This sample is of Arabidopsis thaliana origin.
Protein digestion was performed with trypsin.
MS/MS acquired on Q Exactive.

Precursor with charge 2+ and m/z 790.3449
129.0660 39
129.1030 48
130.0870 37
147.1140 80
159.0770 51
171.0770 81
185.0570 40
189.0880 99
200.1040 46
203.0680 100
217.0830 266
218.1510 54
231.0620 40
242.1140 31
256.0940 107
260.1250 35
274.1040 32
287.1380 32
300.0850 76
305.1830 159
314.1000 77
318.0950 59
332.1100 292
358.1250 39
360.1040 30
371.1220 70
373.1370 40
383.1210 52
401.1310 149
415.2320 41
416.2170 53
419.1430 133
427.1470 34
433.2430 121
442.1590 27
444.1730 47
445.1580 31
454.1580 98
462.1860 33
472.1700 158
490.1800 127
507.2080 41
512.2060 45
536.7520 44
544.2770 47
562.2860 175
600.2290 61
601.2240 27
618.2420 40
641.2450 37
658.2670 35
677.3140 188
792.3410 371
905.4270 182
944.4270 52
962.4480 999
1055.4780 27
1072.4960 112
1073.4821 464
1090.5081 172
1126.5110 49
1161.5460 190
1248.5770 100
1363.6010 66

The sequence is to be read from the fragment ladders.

The precursor ion at m/z 790.3449 carries charge 2+, so its neutral mass is 1578.675 Da.

Start at 19.018 (water plus a proton) and follow the y series from the C-terminus:
y1 147.1140: +128.0962 = K
y2 218.1510: +71.0370 = A
y3 305.1830: +87.0320 = S
y4 433.2430: +128.0600 = Q
y5 562.2860: +129.0430 = E
y6 677.3140: +115.0280 = D
y7 792.3410: +115.0270 = D
y8 905.4270: +113.0860 = L/I
y9 962.4480: +57.0210 = G
y10 1090.5081: +128.0601 = Q
y11 1161.5460: +71.0379 = A
y12 1248.5770: +87.0310 = S
y13 1363.6010: +115.0240 = D
What is left from the last y ion to MH+: 216.08 = a mass that would fit D + T, or E + S

b-ion series, N-terminus onward, starting at 1.007 (a proton):
b2 217.0830: +216.0757 = a mass that would fit D + T, or E + S
b3 332.1100: +115.0270 = D
b4 419.1430: +87.0330 = S
b5 490.1800: +71.0370 = A
b6 618.2420: +128.0620 = Q

Reading, N- to C-terminus: (216.0757 Da)DSAQGLDDEQSAK (unresolved stretches are given as masses). L stands for leucine or isoleucine, which have the same mass.

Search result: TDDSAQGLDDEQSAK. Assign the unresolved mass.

TD accounts for the 216.0757 gap (calc. 216.075).
Whole peptide: calculated 1578.665 Da, measured 1578.675.

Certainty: confident
Identified fragments:
mz,ion
129.1030,y1-H2O
130.0870,y1-NH3
147.1140,y1
159.0770,int. SA
185.0570,int. DS-H2O
189.0880,a2
200.1040,int. AQ
203.0680,int. DS
217.0830,b2
218.1510,y2
231.0620,int. DD
256.0940,int. DSA-H2O
274.1040,int. DSA
287.1380,int. SAQ
300.0850,int. DDS-H2O
305.1830,y3
314.1000,b3-H2O
318.0950,int. DDS
332.1100,b3
360.1040,int. DDE
373.1370,int. DEQ
401.1310,b4-H2O
415.2320,y4-H2O
416.2170,y4-NH3
419.1430,b4
433.2430,y4
462.1860,a5
472.1700,b5-H2O
490.1800,b5
536.7520,y10-H2O(2+)
544.2770,y5-H2O
562.2860,y5
600.2290,b6-H2O
618.2420,b6
677.3140,y6
792.3410,y7
905.4270,y8
962.4480,y9
1072.4960,y10-H2O
1073.4821,y10-NH3
1090.5081,y10
1161.5460,y11
1248.5770,y12
1363.6010,y13